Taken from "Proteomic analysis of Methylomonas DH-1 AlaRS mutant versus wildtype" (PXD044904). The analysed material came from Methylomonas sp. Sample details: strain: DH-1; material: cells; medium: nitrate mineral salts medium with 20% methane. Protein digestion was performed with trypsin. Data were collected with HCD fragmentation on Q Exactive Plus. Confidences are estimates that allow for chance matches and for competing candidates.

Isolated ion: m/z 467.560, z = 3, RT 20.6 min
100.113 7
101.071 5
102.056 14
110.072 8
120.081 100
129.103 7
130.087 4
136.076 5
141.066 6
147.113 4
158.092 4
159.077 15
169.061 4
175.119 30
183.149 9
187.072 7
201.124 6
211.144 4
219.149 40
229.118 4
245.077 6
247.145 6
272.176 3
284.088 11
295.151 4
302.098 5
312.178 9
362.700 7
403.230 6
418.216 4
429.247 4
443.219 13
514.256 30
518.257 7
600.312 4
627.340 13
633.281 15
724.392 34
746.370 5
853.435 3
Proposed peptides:
- FVEGDEPLAMHR 99%
Modifications: none | Monoisotopic mass: 1399.6554 Da | Explained intensity: 83% | Precursor neutral mass: 1399.658 Da | Specificity: one end was not made by the enzyme | Order taken from the database: F1-V2, E3-D5
What each peak is:
100.113 7 unassigned
101.071 5 unassigned
102.056 14 immonium E
110.072 8 immonium H
120.081 100 immonium F
129.103 7 unassigned
130.087 4 unassigned
136.076 5 unassigned
141.066 6 unassigned
147.113 4 unassigned
158.092 4 y1-17
159.077 15 internal EG-28
169.061 4 internal EG-18
175.119 30 y1
183.149 9 internal PL-28
187.072 7 internal EG
201.124 6 internal VE-28
211.144 4 internal PL
219.149 40 a2
229.118 4 internal VE
245.077 6 internal DE
247.145 6 b2
272.176 3 unassigned
284.088 11 internal EGD-18
295.151 4 y2-17
302.098 5 internal EGD
312.178 9 y2
362.700 7 y6^2
403.230 6 unassigned
418.216 4 y7-18^2
429.247 4 unassigned
443.219 13 y3
514.256 30 y4
518.257 7 unassigned
600.312 4 unassigned
627.340 13 y5
633.281 15 unassigned
724.392 34 y6
746.370 5 unassigned
853.435 3 y7